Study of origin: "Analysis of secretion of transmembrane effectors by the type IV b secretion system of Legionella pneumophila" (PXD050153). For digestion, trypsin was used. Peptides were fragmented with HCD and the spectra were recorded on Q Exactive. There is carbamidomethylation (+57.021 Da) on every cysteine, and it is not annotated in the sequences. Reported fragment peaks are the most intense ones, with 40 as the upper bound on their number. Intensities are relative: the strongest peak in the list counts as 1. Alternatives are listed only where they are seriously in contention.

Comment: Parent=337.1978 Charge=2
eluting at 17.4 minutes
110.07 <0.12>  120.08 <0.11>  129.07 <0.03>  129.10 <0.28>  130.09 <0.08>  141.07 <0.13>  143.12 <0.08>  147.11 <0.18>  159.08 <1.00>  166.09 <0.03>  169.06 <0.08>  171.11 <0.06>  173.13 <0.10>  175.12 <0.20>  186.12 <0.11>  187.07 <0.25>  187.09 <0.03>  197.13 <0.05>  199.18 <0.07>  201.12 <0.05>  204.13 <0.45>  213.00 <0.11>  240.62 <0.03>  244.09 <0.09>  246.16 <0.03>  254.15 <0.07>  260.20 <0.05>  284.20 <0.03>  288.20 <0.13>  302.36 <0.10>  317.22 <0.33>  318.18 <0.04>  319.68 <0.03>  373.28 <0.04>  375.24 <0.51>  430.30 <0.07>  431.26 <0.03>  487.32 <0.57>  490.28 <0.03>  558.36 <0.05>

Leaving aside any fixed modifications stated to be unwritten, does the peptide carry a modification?
The answer is no.

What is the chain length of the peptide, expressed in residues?
7 residues long.

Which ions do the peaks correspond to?
159.08 = a2, 487.32 = y5, 204.13 = y2, 317.22 = y3, 129.10 = y1-H2O, 187.07 = b2, 147.11 = y1, 186.12 = y2-H2O, 244.09 = b3, 143.12 = GL-CO internal, 130.09 = y1-NH3, 169.06 = b2-H2O, 430.30 = y4, 171.11 = GL internal, 558.36 = y6, 284.20 = GLL internal, 129.07 = AG internal

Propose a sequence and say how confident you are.
DAGLLGK
Est. probability: 99%
Also possible: none close

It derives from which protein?
NADH-quinone oxidoreductase subunit F (nuoF, A0AAN5PGK9), residues 149 to 155; it is shared, with other genes numbering 1.

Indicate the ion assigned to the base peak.
Peak m/z 159.08 -> a2: the first 2 residues (DA), charge 1+, minus CO.

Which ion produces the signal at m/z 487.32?
m/z 487.32 corresponds to y5, i.e. the last 5 residues (GLLGK), charge 1+.